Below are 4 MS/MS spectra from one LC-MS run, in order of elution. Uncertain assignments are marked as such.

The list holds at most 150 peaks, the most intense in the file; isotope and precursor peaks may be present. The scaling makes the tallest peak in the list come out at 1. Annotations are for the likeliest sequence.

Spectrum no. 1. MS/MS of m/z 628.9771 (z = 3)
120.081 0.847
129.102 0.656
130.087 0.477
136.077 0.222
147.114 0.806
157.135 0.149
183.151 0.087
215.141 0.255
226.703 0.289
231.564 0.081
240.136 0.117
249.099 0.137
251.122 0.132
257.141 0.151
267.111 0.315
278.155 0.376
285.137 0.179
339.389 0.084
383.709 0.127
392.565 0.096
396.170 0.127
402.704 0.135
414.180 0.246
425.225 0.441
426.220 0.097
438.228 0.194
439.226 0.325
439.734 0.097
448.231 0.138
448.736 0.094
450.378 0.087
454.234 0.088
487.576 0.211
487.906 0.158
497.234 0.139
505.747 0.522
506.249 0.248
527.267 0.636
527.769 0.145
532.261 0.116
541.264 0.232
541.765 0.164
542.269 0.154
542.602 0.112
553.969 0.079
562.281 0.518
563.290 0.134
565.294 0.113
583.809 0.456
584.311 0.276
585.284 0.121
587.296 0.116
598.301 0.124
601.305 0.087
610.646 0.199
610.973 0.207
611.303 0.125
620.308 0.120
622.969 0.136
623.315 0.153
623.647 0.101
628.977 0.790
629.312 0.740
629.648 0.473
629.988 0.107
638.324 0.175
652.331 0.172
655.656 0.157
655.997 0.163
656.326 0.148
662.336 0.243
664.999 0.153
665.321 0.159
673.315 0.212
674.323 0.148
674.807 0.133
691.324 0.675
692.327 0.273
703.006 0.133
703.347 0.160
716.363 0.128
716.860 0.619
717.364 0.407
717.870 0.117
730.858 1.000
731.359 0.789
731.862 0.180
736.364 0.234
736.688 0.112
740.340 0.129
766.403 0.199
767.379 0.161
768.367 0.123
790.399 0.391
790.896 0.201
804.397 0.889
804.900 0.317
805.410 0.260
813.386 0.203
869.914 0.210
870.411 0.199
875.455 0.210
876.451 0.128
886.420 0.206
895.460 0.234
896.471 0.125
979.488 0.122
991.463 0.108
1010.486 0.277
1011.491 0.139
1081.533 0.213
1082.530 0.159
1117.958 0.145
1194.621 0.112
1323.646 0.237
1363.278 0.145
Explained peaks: none made
Putative peptide: unidentified

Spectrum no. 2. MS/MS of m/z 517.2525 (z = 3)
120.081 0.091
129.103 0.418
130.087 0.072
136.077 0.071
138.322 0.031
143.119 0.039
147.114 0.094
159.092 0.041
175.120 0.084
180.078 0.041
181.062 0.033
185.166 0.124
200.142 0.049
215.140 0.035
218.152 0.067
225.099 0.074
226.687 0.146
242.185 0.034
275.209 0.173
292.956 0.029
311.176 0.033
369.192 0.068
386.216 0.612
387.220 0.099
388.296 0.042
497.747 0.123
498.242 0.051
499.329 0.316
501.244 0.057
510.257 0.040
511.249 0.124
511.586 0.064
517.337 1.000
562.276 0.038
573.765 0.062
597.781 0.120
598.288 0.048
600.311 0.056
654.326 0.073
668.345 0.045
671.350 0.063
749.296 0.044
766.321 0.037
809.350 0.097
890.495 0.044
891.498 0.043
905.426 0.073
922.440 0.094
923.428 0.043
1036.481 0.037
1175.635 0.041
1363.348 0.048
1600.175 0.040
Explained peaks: y1 = 175.12, y3 = 386.22, y4 = 501.24, y5 = 600.31, y6 = 671.35, y11 2+ = 597.78, y12 2+ = 654.33, b7 = 766.32, y3-NH3 = 369.19, b2-H2O = 225.10, b7-NH3 = 749.30, p-H2O 3+ = 511.25, y3 isotope = 387.22, p-H2O 3+ isotope = 511.59, y11 2+ isotope = 598.29
Putative peptide: QNLAEMGLAVDPNR, carrying a sodium ion in place of a proton (+21.982 Da) at an undetermined site (confidence 0.90)

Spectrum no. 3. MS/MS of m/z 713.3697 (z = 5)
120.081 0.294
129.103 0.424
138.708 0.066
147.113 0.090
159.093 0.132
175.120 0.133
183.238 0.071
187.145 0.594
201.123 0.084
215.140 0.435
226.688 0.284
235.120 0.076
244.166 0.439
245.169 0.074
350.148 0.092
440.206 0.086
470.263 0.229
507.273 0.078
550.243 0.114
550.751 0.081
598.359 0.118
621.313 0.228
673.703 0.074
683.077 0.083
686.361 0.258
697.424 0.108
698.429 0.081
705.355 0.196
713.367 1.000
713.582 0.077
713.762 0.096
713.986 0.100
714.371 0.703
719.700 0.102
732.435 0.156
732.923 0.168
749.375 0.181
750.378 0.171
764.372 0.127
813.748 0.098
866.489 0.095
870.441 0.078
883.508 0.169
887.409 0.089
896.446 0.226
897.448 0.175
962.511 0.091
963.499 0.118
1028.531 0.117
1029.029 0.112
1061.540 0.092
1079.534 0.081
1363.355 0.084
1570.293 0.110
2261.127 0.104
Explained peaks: y1 = 147.11, y2 = 244.17, y4 = 470.26, y5 = 598.36, y6 = 697.42, y7 = 883.51, y17 2+ = 1028.53, y18 3+ = 719.70, b2 = 215.14, b10 = 1061.54, b22 3+ = 813.75, y1-H2O = 129.10, y7-NH3 = 866.49, a2 = 187.15, int. VT = 201.12, int. PH = 235.12, int. PHD = 350.15, F immonium = 120.08, W immonium = 159.09, y2 isotope = 245.17, y6 isotope = 698.43, y17 2+ isotope = 1029.03
Putative peptide: TLLPHDPTADVFVTPAEEKPIEIQWVKPEPK + a potassium ion in place of a proton (+37.956 Da) (site open) (confidence 0.40)

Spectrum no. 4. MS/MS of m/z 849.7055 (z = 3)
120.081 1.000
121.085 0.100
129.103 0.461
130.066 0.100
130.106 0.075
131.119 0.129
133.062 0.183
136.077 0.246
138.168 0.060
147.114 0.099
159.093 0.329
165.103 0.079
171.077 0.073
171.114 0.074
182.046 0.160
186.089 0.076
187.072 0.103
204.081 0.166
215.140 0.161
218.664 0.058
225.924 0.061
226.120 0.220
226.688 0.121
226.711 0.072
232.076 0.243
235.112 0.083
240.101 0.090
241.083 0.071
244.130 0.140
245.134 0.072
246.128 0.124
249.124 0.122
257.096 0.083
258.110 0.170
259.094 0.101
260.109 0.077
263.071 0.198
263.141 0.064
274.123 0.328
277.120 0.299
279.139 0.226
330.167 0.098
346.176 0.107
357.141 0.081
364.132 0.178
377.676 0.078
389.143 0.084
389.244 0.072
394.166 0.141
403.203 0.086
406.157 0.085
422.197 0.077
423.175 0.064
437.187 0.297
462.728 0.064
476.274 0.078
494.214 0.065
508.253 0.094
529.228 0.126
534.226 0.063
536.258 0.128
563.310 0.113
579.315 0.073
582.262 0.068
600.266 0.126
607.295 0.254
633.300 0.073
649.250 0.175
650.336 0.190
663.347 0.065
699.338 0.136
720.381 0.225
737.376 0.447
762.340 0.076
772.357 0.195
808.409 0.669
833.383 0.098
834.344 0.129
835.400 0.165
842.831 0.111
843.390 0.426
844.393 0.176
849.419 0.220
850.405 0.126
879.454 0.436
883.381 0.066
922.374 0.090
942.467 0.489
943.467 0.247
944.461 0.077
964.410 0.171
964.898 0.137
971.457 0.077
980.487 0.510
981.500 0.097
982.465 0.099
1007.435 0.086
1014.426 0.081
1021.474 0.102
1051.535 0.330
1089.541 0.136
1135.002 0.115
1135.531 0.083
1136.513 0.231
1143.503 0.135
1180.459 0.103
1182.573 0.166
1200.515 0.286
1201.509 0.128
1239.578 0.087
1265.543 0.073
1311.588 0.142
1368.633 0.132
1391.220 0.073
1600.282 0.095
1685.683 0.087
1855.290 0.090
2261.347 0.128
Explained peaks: y2 = 279.14, y3 = 394.17, y10 = 1143.50, y11 = 1200.52, b2 = 244.13, b6 = 600.27, b8 = 772.36, b9 = 843.39, b9 2+ = 422.20, b10 = 942.47, b11 = 1089.54, b19 2+ = 964.41, b22 2+ = 1135.00, y2-CH4SO = 215.14, y3-CH4SO = 330.17, y11-CH4SO = 1136.51, b2-H2O = 226.12, b6-H2O = 582.26, b8-H2O 2+ = 377.68, b10-H2O 2+ = 462.73, b11-H2O 2+ = 536.26, int. PSGD = 357.14, int. PSGDTA = 529.23, F immonium = 120.08, F immonium isotope = 121.09, b9 isotope = 844.39, b10 isotope = 943.47, y11 isotope = 1201.51
Putative peptide: DKPSGDTAAVFEEGGDVDDLLDM[Oxidation]I plus a sodium ion in place of a proton (+21.982 Da), site not determined (confidence 0.40)

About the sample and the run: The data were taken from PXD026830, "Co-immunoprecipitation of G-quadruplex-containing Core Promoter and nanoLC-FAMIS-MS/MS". In terms of species, the sample is from Homo sapiens. The study asks how G-quadruplex structures in core promoter DNA influence transcription by identifying nuclear proteins that bind a biotin-labeled G4-forming core promoter DNA. Pull-downs with HEK293T nuclear extract were done with or without the G4-stabilizing ligand TMPyP4 (20 µM). Sample details: strain: HEK293T; material: nuclear extract; extract: pull-down with biotinylated G4-containing core promoter DNA; treatment: vehicle (DMSO). Protein cleavage by trypsin. Instrument = Orbitrap Exploris 480; fragmentation = HCD.